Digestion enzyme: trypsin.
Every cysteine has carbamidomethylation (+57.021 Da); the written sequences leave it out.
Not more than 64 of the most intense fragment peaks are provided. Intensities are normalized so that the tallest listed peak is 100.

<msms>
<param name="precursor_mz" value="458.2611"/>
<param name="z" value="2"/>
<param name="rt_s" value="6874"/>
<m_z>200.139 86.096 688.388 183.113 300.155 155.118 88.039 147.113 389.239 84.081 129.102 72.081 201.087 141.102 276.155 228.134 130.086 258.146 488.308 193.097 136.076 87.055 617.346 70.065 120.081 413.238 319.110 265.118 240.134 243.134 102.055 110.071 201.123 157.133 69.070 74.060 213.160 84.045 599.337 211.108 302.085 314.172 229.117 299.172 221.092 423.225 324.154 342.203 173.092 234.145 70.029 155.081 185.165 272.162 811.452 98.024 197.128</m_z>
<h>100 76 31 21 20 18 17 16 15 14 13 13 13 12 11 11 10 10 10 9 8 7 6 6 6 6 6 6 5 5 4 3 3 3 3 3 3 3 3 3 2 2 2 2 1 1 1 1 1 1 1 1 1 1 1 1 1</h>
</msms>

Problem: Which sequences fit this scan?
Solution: NIAEVLEK
Match confidence: confident, 99%

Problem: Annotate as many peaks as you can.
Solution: 72.081 (imm. V) | 84.045 (imm. E-H2O) | 84.081 (imm. K-NH3) | 86.096 (imm. L/I) | 87.055 (a1) | 102.055 (imm. E) | 129.102 (y1-H2O) | 130.086 (y1-NH3) | 147.113 (y1) | 173.092 (int AE-CO) | 185.165 (int VL-CO) | 200.139 (a2) | 201.087 (int AE) | 201.123 (int EV-CO) | 211.108 (b2-NH3) | 213.160 (int VL) | 228.134 (b2) | 229.117 (int EV) | 243.134 (int LE) | 258.146 (y2-H2O) | 276.155 (y2) | 299.172 (b3) | 300.155 (int AEV) | 314.172 (int IAE) | 342.203 (int EVL) | 389.239 (y3) | 413.238 (int IAEV) | 488.308 (y4) | 599.337 (y5-H2O) | 617.346 (y5) | 688.388 (y6)

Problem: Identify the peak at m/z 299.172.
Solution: The ion b3 accounts for m/z 299.172: the first 3 residues (NIA), charge 1+.

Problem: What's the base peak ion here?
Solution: The peak at m/z 200.139 is a2: the first 2 residues (NI), charge 1+, minus CO.

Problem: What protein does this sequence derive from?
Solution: Lon protease (lon, P55995, Helicobacter pylori), residues 825 to 832.